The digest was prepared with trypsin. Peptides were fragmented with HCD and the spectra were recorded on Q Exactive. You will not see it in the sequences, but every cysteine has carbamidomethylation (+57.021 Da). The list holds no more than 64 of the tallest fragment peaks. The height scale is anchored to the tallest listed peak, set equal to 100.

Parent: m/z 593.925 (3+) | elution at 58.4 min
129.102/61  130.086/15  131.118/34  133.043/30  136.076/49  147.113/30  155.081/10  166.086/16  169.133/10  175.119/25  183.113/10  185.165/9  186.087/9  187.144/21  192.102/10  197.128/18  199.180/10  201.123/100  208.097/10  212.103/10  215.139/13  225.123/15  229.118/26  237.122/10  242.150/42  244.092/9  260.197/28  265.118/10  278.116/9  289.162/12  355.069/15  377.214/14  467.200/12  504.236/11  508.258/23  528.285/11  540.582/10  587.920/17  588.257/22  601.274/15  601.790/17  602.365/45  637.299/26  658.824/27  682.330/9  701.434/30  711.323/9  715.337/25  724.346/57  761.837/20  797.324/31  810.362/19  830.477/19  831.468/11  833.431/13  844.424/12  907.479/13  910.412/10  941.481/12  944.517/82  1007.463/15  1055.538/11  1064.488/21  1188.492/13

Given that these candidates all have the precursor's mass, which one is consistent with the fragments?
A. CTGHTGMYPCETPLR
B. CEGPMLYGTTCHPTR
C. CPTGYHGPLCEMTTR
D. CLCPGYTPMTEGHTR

Chosen: C (CPTGYHGPLCEMTTR).

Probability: 99%
Identified fragments:
175.119 y1
377.214 y3
508.258 y4
637.299 y5
797.324 y6
910.412 y7
1007.463 y8
504.236 y8 2+
1064.488 y9
601.274 y10 2+
711.323 y12 2+
761.837 y13 2+
810.362 y14 2+
540.582 y14 3+
133.043 a1
587.920 precursor-H2O 3+
588.257 precursor-NH3 3+
136.076 Imm-Y